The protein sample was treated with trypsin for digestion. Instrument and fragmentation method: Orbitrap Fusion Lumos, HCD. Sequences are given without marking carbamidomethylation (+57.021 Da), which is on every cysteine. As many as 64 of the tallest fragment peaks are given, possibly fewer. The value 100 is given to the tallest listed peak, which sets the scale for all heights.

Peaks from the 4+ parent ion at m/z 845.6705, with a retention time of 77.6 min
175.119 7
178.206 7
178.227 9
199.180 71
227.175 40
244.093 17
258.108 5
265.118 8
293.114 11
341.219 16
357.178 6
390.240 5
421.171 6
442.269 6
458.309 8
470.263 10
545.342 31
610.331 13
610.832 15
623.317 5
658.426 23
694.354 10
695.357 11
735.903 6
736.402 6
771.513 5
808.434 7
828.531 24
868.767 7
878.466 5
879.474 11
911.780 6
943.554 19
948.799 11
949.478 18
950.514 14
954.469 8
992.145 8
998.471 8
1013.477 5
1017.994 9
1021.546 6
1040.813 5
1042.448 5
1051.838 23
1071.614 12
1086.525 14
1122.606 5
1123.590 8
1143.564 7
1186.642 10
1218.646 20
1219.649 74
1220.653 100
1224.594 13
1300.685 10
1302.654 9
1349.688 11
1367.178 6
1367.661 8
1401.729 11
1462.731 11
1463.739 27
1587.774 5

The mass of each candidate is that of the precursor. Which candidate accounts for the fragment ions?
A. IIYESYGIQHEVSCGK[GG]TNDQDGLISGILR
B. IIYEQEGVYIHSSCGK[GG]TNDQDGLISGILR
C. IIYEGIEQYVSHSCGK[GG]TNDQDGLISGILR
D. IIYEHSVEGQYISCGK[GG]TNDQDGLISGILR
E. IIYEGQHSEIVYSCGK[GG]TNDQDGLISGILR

Option B: IIYEQEGVYIHSSCGK[GG]TNDQDGLISGILR.

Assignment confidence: 0.99
Assignments:
| m/z | ion |
|---|---|
| 175.119 | y1 +R |
| 458.309 | y4 +GIL |
| 545.342 | y5 +S |
| 658.426 | y6 +I |
| 771.513 | y7 +L |
| 828.531 | y8 +G |
| 943.554 | y9 +D |
| 1071.614 | y10 +Q |
| 1186.642 | y11 +D |
| 1300.685 | y12 +N |
| 1401.729 | y13 +T |
| 1017.994 | y18^2+ |
| 1086.525 | y19^2+ +H |
| 1224.594 | y21^2+ +YI |
| 1302.654 | y23^2+ +GV |
| 868.767 | y23^3+ |
| 1367.178 | y24^2+ +E |
| 911.780 | y24^3+ |
| 954.469 | y25^3+ +Q |
| 1051.838 | y27^3+ +YE |
| 227.175 | b2 +II |
| 390.240 | b3 +Y |
| 199.180 | a2 |
| 244.093 | int. DQ |
| 258.108 | int. EQ |
| 265.118 | int. YE-CO |
| 293.114 | int. YE |
| 421.171 | int. YEQ |
Likely co-fragmented peptide: IINEPTAAAIAYGLDR (2+, m/z 844.45): b3 341.219, b4 470.263, y5 623.317, y6 694.354, y12 1218.646